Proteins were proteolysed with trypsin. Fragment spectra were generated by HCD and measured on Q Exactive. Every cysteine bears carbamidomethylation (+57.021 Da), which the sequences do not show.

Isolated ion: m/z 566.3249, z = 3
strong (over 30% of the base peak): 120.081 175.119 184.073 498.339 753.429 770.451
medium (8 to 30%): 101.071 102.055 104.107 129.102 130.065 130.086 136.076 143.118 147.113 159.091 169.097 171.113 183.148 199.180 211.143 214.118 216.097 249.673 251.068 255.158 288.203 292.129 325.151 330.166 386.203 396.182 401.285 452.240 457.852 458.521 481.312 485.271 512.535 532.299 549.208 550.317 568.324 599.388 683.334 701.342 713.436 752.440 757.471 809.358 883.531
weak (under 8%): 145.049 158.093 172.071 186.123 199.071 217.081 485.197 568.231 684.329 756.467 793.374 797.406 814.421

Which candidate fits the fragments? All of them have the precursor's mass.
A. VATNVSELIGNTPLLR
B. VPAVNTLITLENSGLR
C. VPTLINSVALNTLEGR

A - VATNVSELIGNTPLLR. Matched b and y ions stand at 13 for A, 2 for B and 1 for C.

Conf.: firm
Fragment assignments:
- immonium E, 102.055
- a2, 143.118
- y1-NH3, 158.093
- b2, 171.113
- int GN, 172.071
- y1, 175.119
- int PL-CO, 183.148
- int NV-CO, 186.123
- int SE-H2O, 199.071
- int PL, 211.143
- int NV, 214.118
- int TN, 216.097
- int SE, 217.081
- y4²⁺, 249.673
- y2, 288.203
- int SEL, 330.166
- b4, 386.203
- y3, 401.285
- y4-NH3, 481.312
- b5, 485.271
- y4, 498.339
- y5, 599.388
- b7-H2O, 683.334
- b7, 701.342
- y6, 713.436
- y7-H2O, 752.440
- y7-NH3, 753.429
- y7, 770.451
- b8-NH3, 797.406
- y8, 883.531